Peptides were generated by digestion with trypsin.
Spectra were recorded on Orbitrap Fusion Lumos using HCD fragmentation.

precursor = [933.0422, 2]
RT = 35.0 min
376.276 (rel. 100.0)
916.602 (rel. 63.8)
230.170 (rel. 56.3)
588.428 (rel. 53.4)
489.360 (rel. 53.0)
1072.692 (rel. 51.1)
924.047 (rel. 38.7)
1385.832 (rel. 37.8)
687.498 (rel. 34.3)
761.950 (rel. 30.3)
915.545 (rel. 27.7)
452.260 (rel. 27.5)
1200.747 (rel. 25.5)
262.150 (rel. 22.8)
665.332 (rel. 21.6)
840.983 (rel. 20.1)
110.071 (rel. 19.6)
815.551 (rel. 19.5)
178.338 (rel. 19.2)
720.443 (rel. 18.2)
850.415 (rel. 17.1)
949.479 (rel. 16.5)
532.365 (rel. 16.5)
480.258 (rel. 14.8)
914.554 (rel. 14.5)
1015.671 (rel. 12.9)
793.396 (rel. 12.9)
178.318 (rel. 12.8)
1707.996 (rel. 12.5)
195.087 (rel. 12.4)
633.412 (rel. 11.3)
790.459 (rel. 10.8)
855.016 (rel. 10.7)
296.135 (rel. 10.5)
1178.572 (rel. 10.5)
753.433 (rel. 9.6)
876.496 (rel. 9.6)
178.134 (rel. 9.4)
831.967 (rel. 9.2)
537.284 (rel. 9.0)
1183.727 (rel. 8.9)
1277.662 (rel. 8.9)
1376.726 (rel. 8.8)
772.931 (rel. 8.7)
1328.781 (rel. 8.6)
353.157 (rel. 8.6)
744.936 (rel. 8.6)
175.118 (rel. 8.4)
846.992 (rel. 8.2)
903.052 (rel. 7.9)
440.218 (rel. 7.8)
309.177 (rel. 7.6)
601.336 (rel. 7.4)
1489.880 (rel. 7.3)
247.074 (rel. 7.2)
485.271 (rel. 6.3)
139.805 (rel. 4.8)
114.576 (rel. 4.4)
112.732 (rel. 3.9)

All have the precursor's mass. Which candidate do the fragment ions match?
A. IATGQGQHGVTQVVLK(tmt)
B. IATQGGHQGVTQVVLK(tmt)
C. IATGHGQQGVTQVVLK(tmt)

Candidate C, IATGHGQQGVTQVVLK(tmt).

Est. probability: 99%
Interpreted peaks: 376.276 y1; 489.360 y2; 588.428 y3; 687.498 y4; 815.551 y5; 916.602 y6; 1015.671 y7; 1072.692 y8; 1200.747 y9; 1385.832 y11; 761.950 y12^2; 790.459 y13^2; 840.983 y14^2; 876.496 y15^2; 480.258 b5; 537.284 b6; 665.332 b7; 793.396 b8; 850.415 b9; 949.479 b10; 1277.662 b13; 1376.726 b14; 1183.727 y9-NH3; 753.433 y12-NH3^2; 452.260 a5; 924.047 precursor-H2O^2; 195.087 internal GH; 296.135 internal TGH; 353.157 internal TGHG; 110.071 imm(H); 230.170 tag ion